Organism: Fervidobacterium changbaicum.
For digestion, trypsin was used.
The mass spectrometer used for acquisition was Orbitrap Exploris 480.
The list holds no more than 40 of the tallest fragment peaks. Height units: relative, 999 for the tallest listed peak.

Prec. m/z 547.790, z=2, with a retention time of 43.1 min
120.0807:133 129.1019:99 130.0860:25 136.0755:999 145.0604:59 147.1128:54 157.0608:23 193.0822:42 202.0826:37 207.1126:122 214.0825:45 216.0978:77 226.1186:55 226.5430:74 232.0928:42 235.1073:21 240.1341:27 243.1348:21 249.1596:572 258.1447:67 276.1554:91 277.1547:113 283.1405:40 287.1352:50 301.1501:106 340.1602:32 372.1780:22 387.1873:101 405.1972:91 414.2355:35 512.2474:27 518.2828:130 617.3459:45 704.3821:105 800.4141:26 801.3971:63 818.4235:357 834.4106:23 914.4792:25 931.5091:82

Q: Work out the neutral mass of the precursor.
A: Evaluating 2 × (m/z − 1.00728) gives 1093.565 Da.

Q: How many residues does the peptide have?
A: It contains 9 residues.

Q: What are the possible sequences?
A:
1. YLNSVIEEK (99%)

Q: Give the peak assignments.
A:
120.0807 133 ?
129.1019 99 y1-H2O
130.0860 25 y1-NH3
136.0755 999 imm(Y)
145.0604 59 ?
147.1128 54 y1
157.0608 23 ?
193.0822 42 ?
202.0826 37 int. NS
207.1126 122 ?
214.0825 45 ?
216.0978 77 ?
226.1186 55 ?
226.5430 74 ?
232.0928 42 ?
235.1073 21 ?
240.1341 27 ?
243.1348 21 int. IE
249.1596 572 a2
258.1447 67 y2-H2O
276.1554 91 y2
277.1547 113 b2
283.1405 40 int. NSV-H2O
287.1352 50 ?
301.1501 106 int. NSV
340.1602 32 ?
372.1780 22 int. IEE
387.1873 101 y3-H2O
405.1972 91 y3
414.2355 35 int. LNSV
512.2474 27 ?
518.2828 130 y4
617.3459 45 y5
704.3821 105 y6
800.4141 26 y7-H2O
801.3971 63 y7-NH3
818.4235 357 y7
834.4106 23 ?
914.4792 25 y8-NH3
931.5091 82 y8

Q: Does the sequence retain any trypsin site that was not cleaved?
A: No site was missed.

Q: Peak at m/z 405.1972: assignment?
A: Identity of m/z 405.1972: y3 - the last 3 residues (EEK), charge 1+.

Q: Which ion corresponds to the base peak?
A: The peak at m/z 136.0755 belongs to imm(Y), i.e. the immonium ion of tyrosine.